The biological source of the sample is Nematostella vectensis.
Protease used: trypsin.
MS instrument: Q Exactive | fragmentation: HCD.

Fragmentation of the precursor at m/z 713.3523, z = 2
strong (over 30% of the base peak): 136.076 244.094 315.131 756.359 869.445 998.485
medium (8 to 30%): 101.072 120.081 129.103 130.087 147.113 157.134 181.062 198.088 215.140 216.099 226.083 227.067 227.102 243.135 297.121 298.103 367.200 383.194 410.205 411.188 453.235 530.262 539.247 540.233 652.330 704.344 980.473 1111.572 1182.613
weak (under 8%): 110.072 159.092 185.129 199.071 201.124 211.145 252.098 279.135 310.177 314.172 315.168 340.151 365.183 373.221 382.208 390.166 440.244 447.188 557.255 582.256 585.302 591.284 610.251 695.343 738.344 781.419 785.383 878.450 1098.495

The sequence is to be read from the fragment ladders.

With a charge of 2+, the precursor at m/z 713.3523 amounts to 1424.690 Da as a neutral molecule.

y series from the C-terminal end, starting value H2O + H+ (19.018):
y1 147.113: +128.095 = K
y2 310.177: +163.064 = Y
y3 367.200: +57.023 = G
y4 530.262: +163.062 = Y
y6 756.359: +226.097 = a mass that would fit E + P
y7 869.445: +113.086 = L/I
y8 998.485: +129.040 = E
y9 1111.572: +113.087 = L/I
y10 1182.613: +71.041 = A
Taking the last y ion from MH+ leaves 243.08 = a mass that would fit D + Q, or E + N, or G + W

In the b series, reading runs from the N-terminus and begins at a proton (1.007):
b2 244.094: +243.087 = a mass that would fit D + Q, or E + N, or G + W
b3 315.131: +71.037 = A
b5 557.255: +242.124 = a mass that would fit E + L/I, or K + N

Sequence with mass gaps: <243.087>ALEL<226.097>YGYK. Each L may be isoleucine.

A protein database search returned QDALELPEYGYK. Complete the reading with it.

QD accounts for the 243.087 gap (calc. 243.086).
PE accounts for the 226.097 gap (calc. 226.095).
Calculated mass 1424.682 Da; observed 1424.690 Da.

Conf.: 0.99
Peak identities: a1 101.07 | y1-H2O 129.10 | y1-NH3 130.09 | imm. Y 136.08 | y1 147.11 | int AL-CO 157.13 | int AL 185.13 | int LP 211.15 | int LE-CO 215.14 | a2 216.10 | b2-H2O 226.08 | b2-NH3 227.07 | int PE 227.10 | int LE 243.14 | b2 244.09 | b3-H2O 297.12 | b3-NH3 298.10 | y2 310.18 | int ALE 314.17 | b3 315.13 | y3 367.20 | int PEY 390.17 | b4-H2O 410.21 | b4-NH3 411.19 | int PEYG 447.19 | y4 530.26 | b5-H2O 539.25 | b5-NH3 540.23 | b5 557.26 | int PEYGY 610.25 | b6-H2O 652.33 | p-H2O++ 704.34 | y6-H2O 738.34 | y6 756.36 | y7 869.45 | y8-H2O 980.47 | y8 998.49 | y9 1111.57 | y10 1182.61